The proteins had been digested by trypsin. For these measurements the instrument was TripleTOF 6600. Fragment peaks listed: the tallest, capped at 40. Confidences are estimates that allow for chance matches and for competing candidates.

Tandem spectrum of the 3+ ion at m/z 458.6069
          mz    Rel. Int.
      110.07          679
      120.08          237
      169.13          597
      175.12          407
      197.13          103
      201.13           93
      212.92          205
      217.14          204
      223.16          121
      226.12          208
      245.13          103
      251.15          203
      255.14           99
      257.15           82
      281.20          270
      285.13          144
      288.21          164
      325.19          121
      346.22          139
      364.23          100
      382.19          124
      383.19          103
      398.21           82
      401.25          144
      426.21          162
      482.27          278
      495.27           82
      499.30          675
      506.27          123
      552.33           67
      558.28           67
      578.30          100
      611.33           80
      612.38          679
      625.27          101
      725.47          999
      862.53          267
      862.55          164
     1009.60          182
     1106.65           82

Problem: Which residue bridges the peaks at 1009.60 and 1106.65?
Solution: A residue mass of 97.05, that of proline (P), matches the observed gap of 97.05.

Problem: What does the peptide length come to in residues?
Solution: Its length is 12 residues.

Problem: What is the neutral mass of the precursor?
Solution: Taking the proton mass 1.00728 off the m/z and then multiplying by 3 gives 1372.799 Da.

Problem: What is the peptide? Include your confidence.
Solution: APVPFHLLPQVR
Estimated confidence: near certain

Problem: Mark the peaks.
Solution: y6 725.47, immonium H 110.07, y5 612.38, y4 499.30, int PV-CO 169.13, y1 175.12, y4-NH3 482.27, y7 862.53, immonium F 120.08, int PQ 226.12, int HL 251.15, y8 1009.60, int PFH 382.19, int PQV 325.19, int PV 197.13, y9 1106.65